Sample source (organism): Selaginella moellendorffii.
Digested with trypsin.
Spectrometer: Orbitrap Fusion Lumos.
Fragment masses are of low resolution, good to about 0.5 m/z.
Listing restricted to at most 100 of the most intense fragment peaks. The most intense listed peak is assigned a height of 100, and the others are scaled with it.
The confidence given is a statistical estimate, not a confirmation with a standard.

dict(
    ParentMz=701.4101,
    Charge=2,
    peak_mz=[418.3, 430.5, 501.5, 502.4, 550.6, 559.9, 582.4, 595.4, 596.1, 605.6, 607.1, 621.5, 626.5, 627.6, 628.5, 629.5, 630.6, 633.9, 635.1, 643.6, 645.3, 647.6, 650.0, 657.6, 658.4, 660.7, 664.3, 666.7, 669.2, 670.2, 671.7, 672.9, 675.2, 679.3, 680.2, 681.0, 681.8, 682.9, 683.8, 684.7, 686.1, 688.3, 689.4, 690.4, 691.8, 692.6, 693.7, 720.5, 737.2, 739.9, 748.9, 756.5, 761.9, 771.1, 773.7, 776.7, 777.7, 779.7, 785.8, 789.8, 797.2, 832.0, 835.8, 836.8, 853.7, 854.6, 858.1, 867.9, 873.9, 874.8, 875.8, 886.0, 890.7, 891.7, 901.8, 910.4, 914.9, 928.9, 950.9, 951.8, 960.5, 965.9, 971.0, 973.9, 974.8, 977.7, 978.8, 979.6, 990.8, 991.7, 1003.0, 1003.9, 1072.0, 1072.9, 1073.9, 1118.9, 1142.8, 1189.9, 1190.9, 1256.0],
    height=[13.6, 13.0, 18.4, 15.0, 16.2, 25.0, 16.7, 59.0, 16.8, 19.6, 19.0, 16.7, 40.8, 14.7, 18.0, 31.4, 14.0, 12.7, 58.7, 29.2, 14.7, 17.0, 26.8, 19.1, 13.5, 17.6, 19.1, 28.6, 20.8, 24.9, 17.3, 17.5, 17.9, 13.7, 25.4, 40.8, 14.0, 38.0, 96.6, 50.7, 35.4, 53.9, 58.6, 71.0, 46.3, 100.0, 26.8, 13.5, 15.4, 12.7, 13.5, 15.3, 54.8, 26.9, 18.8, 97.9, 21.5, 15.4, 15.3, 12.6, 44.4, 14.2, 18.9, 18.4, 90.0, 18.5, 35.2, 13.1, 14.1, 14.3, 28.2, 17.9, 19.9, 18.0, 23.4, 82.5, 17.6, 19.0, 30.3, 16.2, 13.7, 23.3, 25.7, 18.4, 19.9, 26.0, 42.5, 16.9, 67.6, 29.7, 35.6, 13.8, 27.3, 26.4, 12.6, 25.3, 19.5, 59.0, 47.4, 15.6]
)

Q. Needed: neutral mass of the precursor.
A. Multiplying (m/z − 1.00728) by 2 gives a neutral mass of 1400.806 Da.

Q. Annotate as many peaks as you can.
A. 430.5 [y4], 501.5 [y5], 629.5 [y6], 776.7 [y7], 875.8 [y8], 990.8 [y9], 1118.9 [y10], 1189.9 [y11], 595.4 [y11(2+)], 626.5 [b6], 773.7 [b7], 901.8 [b8], 1142.8 [b11], 1256.0 [b12], 692.6 [p-18(2+)], 627.6 [b6 13C], 630.6 [y6 13C], 777.7 [y7 13C], 991.7 [y9 13C], 1190.9 [y11 13C]

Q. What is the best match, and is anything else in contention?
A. IVAQDVFQAGLIK
Chance of being right: 99%
Not ruled out: none

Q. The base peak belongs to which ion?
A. You are looking at p-18(2+) at m/z 692.6, which corresponds to the whole peptide after loss of water.

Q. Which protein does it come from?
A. Vacuolar membrane protease (SELMODRAFT_77473, D8QT36), residues 240 to 252 (not unique: other genes encoding it, 1).